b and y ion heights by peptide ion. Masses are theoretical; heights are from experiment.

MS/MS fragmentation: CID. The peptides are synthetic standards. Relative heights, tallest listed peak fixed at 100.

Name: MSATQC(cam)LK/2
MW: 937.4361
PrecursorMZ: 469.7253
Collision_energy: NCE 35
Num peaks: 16
147.113 5 y1
219.080 29 b2
260.197 4 y2
290.117 7 b3
325.171 1 y5++
360.689 7 y6++
391.165 10 b4
404.205 4 y7++
420.228 11 y3
519.223 3 b5
548.286 28 y4
649.334 40 y5
679.254 1 b6
720.371 100 y6
792.338 7 b7
807.403 70 y7

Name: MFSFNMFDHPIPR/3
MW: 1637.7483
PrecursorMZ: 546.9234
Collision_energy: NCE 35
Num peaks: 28
175.119 1 y1
241.658 1 y4++
272.172 8 y2
279.116 16 b2
310.187 1 y5++
366.148 2 b3
367.701 1 y6++
385.256 1 y3
441.235 3 y7++
482.309 3 y4
506.755 4 y8++
513.217 13 b4
563.777 10 y9++
579.231 1 b9++
619.367 16 y5
627.260 1 b5
637.311 10 y10++
680.827 100 y11++
684.299 2 b11++
734.394 1 y6
754.361 55 y12++
758.300 1 b6
881.463 1 y7
905.368 1 b7
1012.503 1 y8
1020.395 1 b8
1126.546 1 y9
1157.454 1 b9

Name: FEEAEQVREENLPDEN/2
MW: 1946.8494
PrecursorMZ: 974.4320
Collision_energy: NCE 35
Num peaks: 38
277.118 1 b2
377.130 1 y3
406.161 1 b3
474.183 59 y4
477.198 1 b4
495.238 1 b8++
558.252 1 y9++
559.759 1 b9++
587.267 9 y5
606.241 1 b5
624.281 1 b10++
681.302 1 b11++
701.310 4 y6
734.299 2 b6
736.337 1 y12++
737.844 4 b12++
771.855 1 y13++
786.370 2 b13++
830.353 2 y7
833.368 6 b7
836.376 1 y14++
843.884 4 b14++
908.405 22 b15++
959.395 2 y8
989.469 5 b8
1115.496 12 y9
1118.511 4 b9
1214.565 3 y10
1247.554 9 b10
1342.623 2 y11
1361.597 11 b11
1471.666 1 y12
1474.681 100 b12
1542.703 1 y13
1571.734 1 b13
1671.746 1 y14
1686.761 1 b14
1800.788 1 y15

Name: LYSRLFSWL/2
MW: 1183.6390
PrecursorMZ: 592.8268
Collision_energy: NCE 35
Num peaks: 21
277.155 15 b2
317.190 2 b5++
318.181 31 y2
364.187 3 b3
390.724 1 b6++
405.213 44 y3
411.237 1 y6++
434.240 4 b7++
454.753 2 y7++
520.288 10 b4
527.279 74 b8++
536.285 19 y8++
552.282 17 y4
633.372 23 b5
665.366 4 y5
780.440 100 b6
821.467 4 y6
867.472 63 b7
908.499 69 y7
1053.552 20 b8
1071.562 7 y8

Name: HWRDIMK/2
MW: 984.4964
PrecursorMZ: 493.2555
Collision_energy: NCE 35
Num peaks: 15
147.113 16 y1
278.153 13 y2
298.140 13 b4++
324.146 21 b2
354.682 17 b5++
391.237 58 y3
420.203 80 b6++
424.726 19 y6++
480.247 22 b3
506.264 8 y4
595.274 85 b4
662.365 26 y5
708.358 29 b5
839.398 100 b6
848.445 49 y6

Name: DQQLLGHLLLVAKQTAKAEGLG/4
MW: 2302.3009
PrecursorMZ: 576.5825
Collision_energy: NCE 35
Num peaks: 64
189.123 4 y2
244.093 19 b2
246.145 1 y3
323.182 2 y7++
358.536 4 y11+++
372.151 10 b3
375.187 4 y4
391.559 3 y12+++
396.704 5 b7++
429.254 13 y13+++
446.225 5 y5
453.246 7 b8++
477.289 9 b13+++
485.235 15 b4
509.788 23 b9++
519.975 26 b14+++
537.301 14 y11++
550.330 6 y16+++
553.658 27 b15+++
566.330 17 b10++
569.337 5 y17+++
574.320 1 y6
577.337 1 b16+++
586.835 20 y12++
598.320 11 b5
607.031 46 y18+++
615.864 7 b11++
620.035 6 b17+++
643.377 65 y13++
643.714 65 b18+++
644.726 100 y19+++
651.382 9 b12++
655.341 5 b6
686.728 13 b19+++
687.412 56 y20+++
699.919 20 y14++
705.736 61 b20+++
715.430 6 b13++
743.430 91 b21+++
746.404 11 y8
756.461 16 y15++
779.459 10 b14++
792.400 4 b7
824.991 2 y16++
829.983 11 b15++
853.502 5 y17++
865.502 30 b16++
874.463 6 y9
905.484 6 b8
910.044 14 y18++
929.549 4 b17++
966.586 1 y19++
1002.558 1 y10
1018.568 4 b9
1029.589 1 b19++
1030.615 1 y20++
1073.595 1 y11
1094.644 1 y21++
1114.642 1 b21++
1131.652 3 b10
1230.720 4 b11
1285.747 1 y13
1301.758 3 b12
1429.853 1 b13

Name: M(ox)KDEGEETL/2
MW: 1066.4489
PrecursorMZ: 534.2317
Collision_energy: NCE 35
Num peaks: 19
233.150 19 y2
260.607 1 b4++
276.138 4 b2
289.118 1 b5++
353.639 2 b6++
362.192 6 y3
391.165 3 b3
418.161 6 b7++
468.684 100 b8++
491.235 1 y4
520.207 8 b4
548.256 2 y5
577.229 2 b5
677.299 1 y6
706.271 19 b6
792.326 4 y7
835.314 35 b7
920.421 1 y8
936.362 17 b8

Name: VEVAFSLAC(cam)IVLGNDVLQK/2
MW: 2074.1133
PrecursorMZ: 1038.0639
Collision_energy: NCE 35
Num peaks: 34
328.187 2 b3
388.255 6 y3
399.224 4 b4
487.324 13 y4
546.292 4 b5
549.830 9 y10++
602.351 13 y5
633.324 11 b6
665.363 18 y12++
716.394 24 y6
746.408 15 b7
765.421 4 y14++
773.415 100 y7
817.445 10 b8
874.474 16 y16++
886.499 47 y8
924.008 9 y17++
977.476 8 b9
985.568 25 y9
988.530 9 y18++
1090.560 16 b10
1098.652 18 y10
1189.629 35 b11
1258.682 21 y11
1302.713 29 b12
1329.719 15 y12
1359.734 8 b13
1442.804 5 y13
1529.836 11 y14
1588.804 7 b15
1676.904 2 y15
1687.872 10 b16
1800.956 10 b17
1929.015 6 b18

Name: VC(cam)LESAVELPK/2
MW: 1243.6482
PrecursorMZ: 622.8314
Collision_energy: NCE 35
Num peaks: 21
244.166 17 y2
260.106 35 b2
357.250 13 y3
372.219 1 y7++
373.190 16 b3
486.292 16 y4
493.282 1 y9++
502.233 17 b4
573.297 20 y10++
585.361 16 y5
589.265 3 b5
656.398 14 y6
660.302 8 b6
743.430 41 y7
759.371 7 b7
872.472 59 y8
888.413 12 b8
985.556 100 y9
1001.497 18 b9
1098.550 1 b10
1145.587 2 y10

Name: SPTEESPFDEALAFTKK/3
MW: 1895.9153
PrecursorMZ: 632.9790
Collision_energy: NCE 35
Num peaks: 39
185.092 3 b2
262.166 1 y4++
275.208 1 y2
286.140 1 b3
297.684 1 y5++
354.226 1 y6++
376.255 2 y3
389.745 3 y7++
415.182 4 b4
454.266 3 y8++
511.779 2 y9++
523.324 8 y4
544.225 7 b5
585.314 2 y10++
594.361 16 y5
633.840 1 y11++
677.356 50 y12++
707.445 10 y6
728.310 1 b7
741.877 77 y13++
778.482 9 y7
806.399 53 y14++
856.923 100 y15++
875.378 4 b8
875.912 3 b16++
905.449 2 y16++
907.525 4 y8
990.405 4 b9
1022.552 3 y9
1119.448 3 b10
1169.620 1 y10
1190.485 3 b11
1266.673 1 y11
1303.569 1 b12
1353.705 1 y12
1374.606 1 b13
1482.747 1 y13
1521.674 1 b14
1622.722 1 b15

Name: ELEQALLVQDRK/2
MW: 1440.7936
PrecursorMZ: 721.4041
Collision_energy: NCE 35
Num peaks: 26
243.134 5 b2
303.214 71 y2
372.177 6 b3
379.730 3 y6++
418.241 27 y3
471.790 2 y8++
500.235 6 b4
535.819 32 y9++
546.299 89 y4
571.272 19 b5
600.341 49 y10++
645.368 100 y5
648.351 4 b11++
656.883 42 y11++
684.356 25 b6
758.452 96 y6
797.440 28 b7
871.536 77 y7
896.509 28 b8
942.573 52 y8
1024.567 5 b9
1070.632 22 y9
1139.594 25 b10
1199.674 9 y10
1295.695 10 b11
1312.758 1 y11